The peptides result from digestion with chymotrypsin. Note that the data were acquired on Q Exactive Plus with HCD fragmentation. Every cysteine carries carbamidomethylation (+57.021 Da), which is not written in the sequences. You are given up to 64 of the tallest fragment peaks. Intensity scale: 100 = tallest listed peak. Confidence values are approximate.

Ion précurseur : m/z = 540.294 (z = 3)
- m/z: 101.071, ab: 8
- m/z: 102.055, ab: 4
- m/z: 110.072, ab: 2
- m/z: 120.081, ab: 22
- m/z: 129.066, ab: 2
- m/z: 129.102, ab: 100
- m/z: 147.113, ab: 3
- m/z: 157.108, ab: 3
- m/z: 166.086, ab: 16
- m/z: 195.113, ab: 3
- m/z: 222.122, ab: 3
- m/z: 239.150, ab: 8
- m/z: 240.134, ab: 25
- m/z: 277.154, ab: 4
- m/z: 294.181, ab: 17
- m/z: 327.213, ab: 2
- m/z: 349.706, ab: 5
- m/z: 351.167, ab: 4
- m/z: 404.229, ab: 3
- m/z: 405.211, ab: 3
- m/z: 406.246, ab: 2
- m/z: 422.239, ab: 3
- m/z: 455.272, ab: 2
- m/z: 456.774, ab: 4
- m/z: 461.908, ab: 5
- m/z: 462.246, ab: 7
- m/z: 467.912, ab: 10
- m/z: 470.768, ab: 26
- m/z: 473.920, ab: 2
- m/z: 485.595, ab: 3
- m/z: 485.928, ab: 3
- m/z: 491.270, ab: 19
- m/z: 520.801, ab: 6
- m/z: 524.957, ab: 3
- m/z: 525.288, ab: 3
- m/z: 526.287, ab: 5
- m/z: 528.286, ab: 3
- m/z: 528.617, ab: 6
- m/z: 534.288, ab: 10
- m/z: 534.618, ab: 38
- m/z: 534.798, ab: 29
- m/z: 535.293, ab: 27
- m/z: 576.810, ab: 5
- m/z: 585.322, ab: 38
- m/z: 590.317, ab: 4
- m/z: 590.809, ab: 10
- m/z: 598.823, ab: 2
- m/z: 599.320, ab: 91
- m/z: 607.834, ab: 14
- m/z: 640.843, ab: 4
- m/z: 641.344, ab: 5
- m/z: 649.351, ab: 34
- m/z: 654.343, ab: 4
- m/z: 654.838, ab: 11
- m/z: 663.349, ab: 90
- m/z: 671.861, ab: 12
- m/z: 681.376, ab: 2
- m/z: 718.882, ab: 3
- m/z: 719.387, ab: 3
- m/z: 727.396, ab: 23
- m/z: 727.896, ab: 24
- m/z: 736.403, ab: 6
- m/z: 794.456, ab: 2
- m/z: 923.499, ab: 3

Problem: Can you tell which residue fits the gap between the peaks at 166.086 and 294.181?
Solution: The match is lysine (K): gap 128.095, residue mass 128.095.

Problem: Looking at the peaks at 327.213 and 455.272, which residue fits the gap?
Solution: Here the gap is 128.059, a match for glutamine (Q) with its residue mass of 128.059.

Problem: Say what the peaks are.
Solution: y1 166.086; y2 294.181; y3 422.239; b3 327.213; b4 455.272; b6 2+ 349.706; b7 2+ 406.246; b8 2+ 470.768; b9 2+ 534.798; b10 2+ 599.320; b11 2+ 663.349; b12 2+ 727.396; y2-NH3 277.154; y3-H2O 404.229; y3-NH3 405.211; b6-NH3 681.376; b7-NH3 794.456; b8-NH3 923.499; b9-NH3 2+ 526.287; b10-H2O 2+ 590.317; b10-NH3 2+ 590.809; b11-H2O 2+ 654.343; b11-NH3 2+ 654.838; b12-NH3 2+ 718.882; precursor-H2O 3+ 534.288; precursor-NH3 3+ 534.618; Q immonium 101.071; E immonium 102.055; F immonium 120.081; b12-NH3 2+ isotope 719.387; b12 2+ isotope 727.896

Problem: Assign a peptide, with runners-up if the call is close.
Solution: RGLQSRIEQEQKF, 99%

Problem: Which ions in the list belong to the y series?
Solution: y1, y2 and y3.

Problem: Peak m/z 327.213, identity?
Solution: That peak, m/z 327.213, is b3: the first 3 residues (RGL), charge 1+.

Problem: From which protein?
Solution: Plasma membrane calcium-transporting ATPase 3 (ATP2B3, Q16720), residues 183 to 195 (shared; other genes: 2).

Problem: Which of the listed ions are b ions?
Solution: b3, b4, b6, b7, b8, b9, b10, b11 and b12.